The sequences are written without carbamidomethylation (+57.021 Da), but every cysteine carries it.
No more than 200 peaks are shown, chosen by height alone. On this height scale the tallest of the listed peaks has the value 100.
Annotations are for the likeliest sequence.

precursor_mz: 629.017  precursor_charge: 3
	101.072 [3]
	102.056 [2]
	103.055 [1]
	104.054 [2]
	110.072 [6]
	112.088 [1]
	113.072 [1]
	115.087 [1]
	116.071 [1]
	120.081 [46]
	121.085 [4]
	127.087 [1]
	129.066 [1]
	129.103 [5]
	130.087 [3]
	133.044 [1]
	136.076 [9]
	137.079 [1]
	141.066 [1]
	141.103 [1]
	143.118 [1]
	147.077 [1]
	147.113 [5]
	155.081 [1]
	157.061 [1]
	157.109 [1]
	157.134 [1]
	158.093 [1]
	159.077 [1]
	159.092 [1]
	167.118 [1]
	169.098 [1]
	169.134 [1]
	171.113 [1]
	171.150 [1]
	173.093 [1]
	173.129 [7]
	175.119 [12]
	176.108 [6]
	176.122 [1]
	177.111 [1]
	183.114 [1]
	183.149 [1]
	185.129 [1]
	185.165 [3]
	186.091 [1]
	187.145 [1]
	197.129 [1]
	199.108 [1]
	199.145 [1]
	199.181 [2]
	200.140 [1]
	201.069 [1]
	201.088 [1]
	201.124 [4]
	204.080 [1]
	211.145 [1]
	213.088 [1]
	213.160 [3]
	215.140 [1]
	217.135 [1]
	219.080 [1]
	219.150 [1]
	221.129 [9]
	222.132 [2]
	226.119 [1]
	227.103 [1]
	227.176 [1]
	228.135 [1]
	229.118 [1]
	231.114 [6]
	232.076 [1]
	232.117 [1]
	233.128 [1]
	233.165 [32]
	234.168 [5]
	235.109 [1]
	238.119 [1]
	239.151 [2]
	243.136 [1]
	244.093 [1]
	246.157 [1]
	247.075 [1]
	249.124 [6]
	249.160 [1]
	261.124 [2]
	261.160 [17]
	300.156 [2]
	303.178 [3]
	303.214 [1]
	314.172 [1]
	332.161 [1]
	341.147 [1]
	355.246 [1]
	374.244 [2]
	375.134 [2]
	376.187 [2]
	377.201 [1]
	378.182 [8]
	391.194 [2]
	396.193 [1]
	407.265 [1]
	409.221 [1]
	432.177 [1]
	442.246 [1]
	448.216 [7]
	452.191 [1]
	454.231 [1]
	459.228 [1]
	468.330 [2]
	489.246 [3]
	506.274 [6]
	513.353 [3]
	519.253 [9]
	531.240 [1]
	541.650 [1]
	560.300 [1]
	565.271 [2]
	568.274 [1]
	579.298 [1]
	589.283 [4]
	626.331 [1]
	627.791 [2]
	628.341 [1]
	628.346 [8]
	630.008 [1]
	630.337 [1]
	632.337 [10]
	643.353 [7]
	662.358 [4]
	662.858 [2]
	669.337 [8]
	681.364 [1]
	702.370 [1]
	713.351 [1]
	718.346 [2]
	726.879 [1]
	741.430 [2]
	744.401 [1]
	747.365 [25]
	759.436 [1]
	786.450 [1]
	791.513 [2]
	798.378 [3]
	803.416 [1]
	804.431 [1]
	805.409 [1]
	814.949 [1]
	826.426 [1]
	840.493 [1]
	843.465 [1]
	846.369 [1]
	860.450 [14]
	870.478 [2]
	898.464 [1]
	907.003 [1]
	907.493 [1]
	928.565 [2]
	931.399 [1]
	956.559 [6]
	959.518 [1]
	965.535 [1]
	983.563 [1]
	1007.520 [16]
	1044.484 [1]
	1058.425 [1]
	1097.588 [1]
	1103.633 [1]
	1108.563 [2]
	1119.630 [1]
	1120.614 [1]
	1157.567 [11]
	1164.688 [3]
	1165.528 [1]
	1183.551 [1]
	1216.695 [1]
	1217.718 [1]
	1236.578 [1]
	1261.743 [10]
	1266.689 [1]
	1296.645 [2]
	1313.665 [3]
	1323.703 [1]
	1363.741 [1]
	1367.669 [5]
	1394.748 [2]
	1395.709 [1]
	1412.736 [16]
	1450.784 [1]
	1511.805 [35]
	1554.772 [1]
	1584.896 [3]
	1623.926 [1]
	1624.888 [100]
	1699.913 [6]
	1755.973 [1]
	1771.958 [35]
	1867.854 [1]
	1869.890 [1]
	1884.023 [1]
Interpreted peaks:
175.119,y1 +R
246.157,y2 +A
409.221,y3 +Y
506.274,y4 +P
669.337,y5 +Y
798.378,y6 +E
1157.567,y9 +PYV
1313.665,y10 +R
1412.736,y11 +V
1511.805,y12 +V
1624.888,y13 +L
1771.958,y14 +F
261.160,b2 +IF
374.244,b3 +L
157.109,y1-H2O
158.093,y1-NH3
489.246,y4-NH3
1296.645,y10-NH3
1395.709,y11-NH3
804.431,y13-NH3++
233.165,a2
171.150,int(VV-CO)
185.165,int(LV-CO)
199.145,int(VV)
201.124,int(VE-CO)
213.160,int(LV)
229.118,int(VE)
233.128,int(PY-CO)
235.109,int(YA)
261.124,int(PY)
332.161,int(PYA)
355.246,int(VVR)
468.330,int(LVVR)
102.056,immonium E
112.088,immonium R-NH3
120.081,immonium F
136.076,immonium Y
121.085,immonium F M+1
137.079,immonium Y M+1
176.122,y1 M+1
234.168,a2 M+1
Peptide candidates:
1. IFLVVRPYVEYPYAR (very strong, 99%)
Modified residues: none
Molecular formula: C93H137N21O21
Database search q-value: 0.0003
Precursor neutral mass: 1884.029 Da
Residues the ladder does not order: P7-V9

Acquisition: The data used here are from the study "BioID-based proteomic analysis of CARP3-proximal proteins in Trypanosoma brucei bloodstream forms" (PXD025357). Origin (species): Trypanosoma brucei. The sample: material: cells; time: bloodstream form. Enzyme: trypsin. The instrument used was Q Exactive. These are deconvoluted peaks, so an ion of higher charge, the precursor included, can appear at its 1+ m/z.